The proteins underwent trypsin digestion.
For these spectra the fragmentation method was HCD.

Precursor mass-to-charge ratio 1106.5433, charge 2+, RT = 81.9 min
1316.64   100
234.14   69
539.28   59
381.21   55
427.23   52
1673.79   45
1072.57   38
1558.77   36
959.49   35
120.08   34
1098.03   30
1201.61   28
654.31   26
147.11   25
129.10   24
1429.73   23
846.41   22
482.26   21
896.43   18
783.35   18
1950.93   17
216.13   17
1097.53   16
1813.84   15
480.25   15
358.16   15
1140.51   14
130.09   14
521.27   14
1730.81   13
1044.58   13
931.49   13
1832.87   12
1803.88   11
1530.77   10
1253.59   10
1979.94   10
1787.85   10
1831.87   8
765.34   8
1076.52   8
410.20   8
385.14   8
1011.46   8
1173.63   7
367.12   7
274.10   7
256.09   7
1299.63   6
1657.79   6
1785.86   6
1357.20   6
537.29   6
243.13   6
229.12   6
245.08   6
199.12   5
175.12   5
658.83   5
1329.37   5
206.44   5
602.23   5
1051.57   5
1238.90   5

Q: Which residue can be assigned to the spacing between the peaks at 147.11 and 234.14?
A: The spacing of 87.03 matches serine (S), whose residue mass is 87.03.

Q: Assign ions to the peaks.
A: imm F (120.08); y1-H2O (129.10); y1-NH3 (130.09); y1 (147.11); b1 (199.12); y2-H2O (216.13); int(LD) (229.12); y2 (234.14); int(IE) (243.13); int(ED) (245.08); int(DGT-H2O) (256.09); int(DGT) (274.10); int(IED) (358.16); y3 (381.21); b3-NH3 (410.20); b3 (427.23); y4 (482.26); y5-H2O (521.27); y5 (539.28); y6 (654.31); b11²⁺ (658.83); y7-H2O (765.34); y7 (783.35); b7 (846.41); y8 (896.43); a8 (931.49); b8 (959.49); y9 (1011.46); a9 (1044.58); b9 (1072.57); prec-H2O²⁺ (1097.53); prec-NH3²⁺ (1098.03); y10 (1140.51); b10 (1201.61); y11 (1253.59); b11 (1316.64); b12 (1429.73); a13 (1530.77); b13 (1558.77); b14 (1673.79); b15 (1730.81); y16 (1785.86); a16 (1803.88); b16-H2O (1813.84); b16 (1831.87); b16 13C (1832.87)

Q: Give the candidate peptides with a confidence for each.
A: (ac)-RLDFTGNLIEDIEDGTFSK, near certain, 99%

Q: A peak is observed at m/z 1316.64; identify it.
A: m/z 1316.64 represents b11, namely the first 11 residues (RLDFTGNLIED), charge 1+.

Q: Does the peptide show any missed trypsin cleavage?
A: The number of missed sites is 1: after R1.